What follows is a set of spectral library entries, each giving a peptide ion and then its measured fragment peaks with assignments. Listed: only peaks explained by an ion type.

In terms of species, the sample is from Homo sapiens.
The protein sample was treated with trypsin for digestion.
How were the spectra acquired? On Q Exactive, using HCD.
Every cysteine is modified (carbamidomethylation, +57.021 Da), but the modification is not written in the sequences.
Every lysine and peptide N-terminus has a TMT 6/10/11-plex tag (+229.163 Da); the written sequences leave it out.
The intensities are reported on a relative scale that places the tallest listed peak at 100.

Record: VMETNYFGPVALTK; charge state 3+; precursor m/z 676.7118
120.081 36 F immonium
136.076 45 Y immonium
155.082 23 int(GP)
169.134 46 int(PV-CO)
197.128 16 int(PV)
198.087 2 int(TN-H2O)
216.098 2 int(TN)
230.170 57 intact tag
254.150 4 int(GPV)
268.165 15 int(PVA)
287.192 2 y3-NH3 2+
301.244 8 a1
322.220 3 y4-H2O 2+
325.187 4 int(GPVA)
329.239 20 b1
376.276 56 y1
460.280 14 b2
477.324 81 y2
561.326 7 a3
589.322 31 b3
590.407 54 y3
643.433 4 y4-H2O
661.445 66 y4
672.360 7 b4-H2O
690.372 18 b4
760.513 8 y5
776.416 13 y12-NH3 2+
786.402 9 b5-H2O
787.394 2 b5-NH3
804.413 100 b5
857.567 17 y6
914.589 15 y7
939.479 25 a6
949.472 3 b6-H2O
967.475 52 b6
1086.552 3 a7
1114.543 23 b7
1171.566 33 b8
ID confidence: 0.99

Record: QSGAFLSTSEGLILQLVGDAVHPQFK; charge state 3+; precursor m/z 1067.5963
120.081 3 F immonium
199.181 2 int(LI-CO)
214.155 2 int(LQ-CO)
217.082 2 int(SE)
226.118 2 int(PQ)
227.175 3 int(LI)
230.170 13 intact tag
235.119 3 int(HP)
237.135 1 int(VH)
242.150 8 int(LQ)
274.103 7 int(SEG)
284.197 2 int(GLI)
308.172 2 int(AVH)
330.234 3 a1
341.217 2 int(QLV)
343.162 2 int(VGDA)
355.234 6 int(ILQ)
358.229 7 b1
374.731 4 y4 2+
375.151 3 int(TSEG)
376.276 11 y1
387.187 2 int(SEGL)
443.261 4 y5 2+
445.261 4 b2
523.344 17 y2
528.313 2 y7 2+
545.325 3 a4
573.320 16 b4
614.338 2 y9 2+
634.376 3 y3-NH3
651.403 9 y3
663.872 1 y10 2+
664.376 2 y10 2+ 13C
692.393 3 a5
720.388 27 b5
748.456 100 y4
805.477 3 a6
833.472 31 b6
885.515 11 y5
902.494 5 b7-H2O
920.504 14 b7
984.583 3 y6
1003.542 5 b8-H2O
1021.553 10 b8
1055.619 6 y7
1090.580 2 b9-H2O
1108.584 4 b9
1170.646 2 y8
1219.618 2 b10-H2O
1227.668 13 y9
1237.628 6 b10
1294.648 23 b11
1326.737 8 y10
1379.739 4 a12
1407.732 16 b12
1439.824 3 y11
1440.823 4 y11 13C
1520.818 8 b13
1550.859 3 y12-NH3
1633.903 3 b14
1634.901 4 b14 13C
1680.964 3 y13
1761.964 2 b15
ID confidence: 0.99

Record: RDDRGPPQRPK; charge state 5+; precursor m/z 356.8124
193.639 11 b1 2+
226.118 5 int(PQ)
230.170 82 intact tag
237.168 12 y2 2+
251.153 18 b2 2+
258.147 36 b4 3+
277.153 15 b5 3+
308.666 31 b3 2+
309.505 26 b6 3+
315.218 5 y3 2+
341.857 8 b7 3+
342.189 9 b7 3+ 13C
370.734 8 y4-NH3 2+
376.276 31 y1
378.203 31 b4-NH3 2+
379.247 21 y4 2+
384.542 18 b8 3+
388.910 9 y8 3+
406.714 100 b5-NH3 2+
419.259 4 y5-NH3 2+
427.251 22 y9 3+
427.774 100 y5 2+
473.328 57 y2
476.300 9 y6 2+
484.272 8 b2-NH3
501.298 7 b2
504.811 9 y7 2+
576.309 3 b8 2+
612.403 3 y3-NH3
ID confidence: 0.99

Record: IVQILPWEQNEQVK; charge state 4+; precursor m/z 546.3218
159.092 12 W immonium
226.082 2 int(NE-H2O)
230.170 25 intact tag
240.098 4 int(EQ-H2O)
244.093 2 int(NE)
256.144 21 int(PW-CO)
258.108 2 int(EQ)
284.139 24 int(PW)
315.260 8 a1
316.129 2 int(WE)
343.254 23 b1
354.140 3 int(EQN-H2O)
372.152 3 int(EQN)
376.276 65 y1
397.224 2 int(LPW)
413.182 11 int(PWE)
414.328 2 a2
442.323 31 b2
475.344 34 y2
541.241 6 int(PWEQ)
542.387 8 a3
570.382 100 b3
586.375 9 y3-NH3
603.403 17 y3
655.284 2 int(PWEQN)
655.470 8 a4
683.466 50 b4
714.434 3 y4-H2O
732.445 7 y4
784.328 3 int(PWEQNE)
796.549 11 b5
846.489 8 y5
957.522 4 y6-NH3
974.550 6 y6
1085.575 2 y7-H2O
1103.590 6 y7
ID confidence: 0.99

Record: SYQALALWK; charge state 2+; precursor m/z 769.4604
136.076 11 Y immonium
159.092 9 W immonium
230.170 100 intact tag
256.166 3 int(ALA)
289.207 10 a1
292.130 3 int(YQ)
317.202 19 b1
363.167 3 int(YQA)
376.276 42 y1
452.271 7 a2
462.256 3 b2-H2O
480.266 14 b2
562.356 28 y2
580.330 7 a3
608.324 32 b3
651.368 7 a4
658.408 3 y3-NH3
675.440 17 y3
679.361 33 b4
746.477 17 y4
764.453 7 a5
792.447 30 b5
835.490 3 a6
859.562 10 y5
863.483 41 b6
930.600 9 y6
976.567 17 b7
1041.627 2 y7-NH3
1058.660 3 y7
1221.724 3 y8
ID confidence: 0.99